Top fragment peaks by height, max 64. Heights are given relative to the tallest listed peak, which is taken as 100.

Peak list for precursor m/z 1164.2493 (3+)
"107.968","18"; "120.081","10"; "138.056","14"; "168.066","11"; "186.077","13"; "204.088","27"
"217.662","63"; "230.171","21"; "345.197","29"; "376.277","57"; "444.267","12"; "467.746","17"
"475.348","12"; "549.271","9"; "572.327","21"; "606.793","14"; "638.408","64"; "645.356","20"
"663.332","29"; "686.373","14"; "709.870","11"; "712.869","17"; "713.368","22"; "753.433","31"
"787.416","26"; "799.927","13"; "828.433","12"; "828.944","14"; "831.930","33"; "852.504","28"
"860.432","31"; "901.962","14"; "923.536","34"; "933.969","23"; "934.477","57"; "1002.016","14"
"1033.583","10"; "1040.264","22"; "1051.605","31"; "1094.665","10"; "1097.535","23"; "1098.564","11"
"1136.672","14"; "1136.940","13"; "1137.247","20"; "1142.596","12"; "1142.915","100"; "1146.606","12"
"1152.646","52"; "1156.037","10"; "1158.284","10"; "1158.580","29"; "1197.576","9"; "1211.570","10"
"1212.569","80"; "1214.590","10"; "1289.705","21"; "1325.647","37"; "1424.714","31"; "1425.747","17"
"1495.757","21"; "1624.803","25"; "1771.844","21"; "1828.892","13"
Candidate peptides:
#1 [+229.1629]-DVQNTFYDIVAEFGPM[+15.9949]EHTQAVDYVK[+229.1629]	99%
Modifications: a TMT 6/10/11-plex tag on the N-terminus, oxidation on M16 and a TMT 6/10/11-plex tag on K26 | Chemical formula: C152[13C]8H238N34[15N]2O49S | Monoisotopic mass: 3489.7168 Da | Mass error: +2.6 ppm | Protein's organism: Rattus norvegicus
Explained peaks: 120.081 imm F, 230.171 cleaved tag, 345.197 b1, 376.277 y1, 444.267 b2, 475.348 y2, 572.327 b3, 638.408 y3, 645.356 y9(2+), 686.373 b4, 709.870 y10(2+), 753.433 y4, 787.416 b5, 799.927 y12-64(2+), 828.433 y13-64(2+), 831.930 y12(2+), 852.504 y5, 860.432 y13(2+), 901.962 y14-64(2+), 923.536 y6, 933.969 y14(2+), 934.477 b6, 1033.583 y7-18, 1051.605 y7, 1097.535 b7, 1142.915 precursor-64(3+), 1152.646 y8, 1158.580 precursor-17(3+), 1197.576 y19(2+), 1211.570 b19-18(2+), 1212.569 b8, 1289.705 y9, 1325.647 b9, 1424.714 b10, 1495.757 b11, 1624.803 b12, 1771.844 b13, 1828.892 b14

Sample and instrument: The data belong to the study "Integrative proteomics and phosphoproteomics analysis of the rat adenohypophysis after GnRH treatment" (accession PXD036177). The sample is from Rattus norvegicus. Recorded for this sample: material: adenohypophysis; multiplexed conditions: negative control and GnRH (gonadorelin) treated. Peptides were produced with trypsin as the protease. The instrument was Q Exactive HF, and the fragmentation method was HCD.